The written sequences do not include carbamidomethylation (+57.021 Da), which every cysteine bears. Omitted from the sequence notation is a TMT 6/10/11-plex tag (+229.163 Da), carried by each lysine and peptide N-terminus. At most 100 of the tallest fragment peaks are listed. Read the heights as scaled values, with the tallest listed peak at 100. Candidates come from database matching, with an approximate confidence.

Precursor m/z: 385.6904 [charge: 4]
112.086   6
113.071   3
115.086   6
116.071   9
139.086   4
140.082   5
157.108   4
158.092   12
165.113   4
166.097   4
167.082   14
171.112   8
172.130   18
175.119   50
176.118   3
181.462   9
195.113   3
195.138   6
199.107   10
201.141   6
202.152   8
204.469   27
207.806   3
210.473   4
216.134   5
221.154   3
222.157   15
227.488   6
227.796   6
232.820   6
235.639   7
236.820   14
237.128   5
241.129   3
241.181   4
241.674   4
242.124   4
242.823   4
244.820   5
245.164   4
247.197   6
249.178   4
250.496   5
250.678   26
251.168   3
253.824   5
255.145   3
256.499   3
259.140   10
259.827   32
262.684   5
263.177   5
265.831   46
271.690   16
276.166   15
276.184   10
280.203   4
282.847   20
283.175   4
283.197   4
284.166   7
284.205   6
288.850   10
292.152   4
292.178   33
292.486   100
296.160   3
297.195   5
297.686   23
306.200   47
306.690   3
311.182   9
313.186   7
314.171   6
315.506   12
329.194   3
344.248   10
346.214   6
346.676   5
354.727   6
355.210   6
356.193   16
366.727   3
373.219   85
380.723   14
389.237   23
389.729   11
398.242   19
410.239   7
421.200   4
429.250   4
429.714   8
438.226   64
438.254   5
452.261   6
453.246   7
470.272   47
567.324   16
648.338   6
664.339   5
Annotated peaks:
373.219 y3
438.226 b5-H3PO4 2+
175.119 y1
306.200 b3-H3PO4 2+
470.272 y4
567.324 y5
271.690 b2 2+
356.193 y3-NH3
276.166 y2
158.092 y1-NH3
259.140 y2-NH3
181.462 b2 3+
235.639 y4 2+
453.246 y4-NH3
284.166 y5 2+
112.086 imm R-NH3
355.210 y3-H2O
354.727 b4-H3PO4 2+
452.261 y4-H2O
237.128 b3 3+
346.676 b3-NH3 2+
262.684 b2-H2O 2+
263.177 b2-NH3 2+
157.108 y1-H2O
296.160 int(PPT)
Best hit: RRS[Phospho]PS[Phospho]PPPTR
Confidence in the match: 99%
Not ruled out: none in contention
Modified residues: phosphorylation on S3 and phosphorylation on S5 | Chemical formula: C56[13C]4H105N20[15N]O22P2 | Mass error: +0.1 ppm | Bonds covered: 7 of 9 | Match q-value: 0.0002 | Neutral mass: 1538.732 Da | Order not shown by the fragments: R1-R2, P4-S5

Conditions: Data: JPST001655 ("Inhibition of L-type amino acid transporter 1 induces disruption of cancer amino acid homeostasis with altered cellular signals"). This one is from Homo sapiens. Recorded for this sample: material: biliary tract cancer cells; strain: KKU-100; time: 30 min; extract: Fe(III)-IMAC phosphopeptide enrichment. The peptides result from digestion with trypsin. Measurements were performed with Q Exactive as the instrument.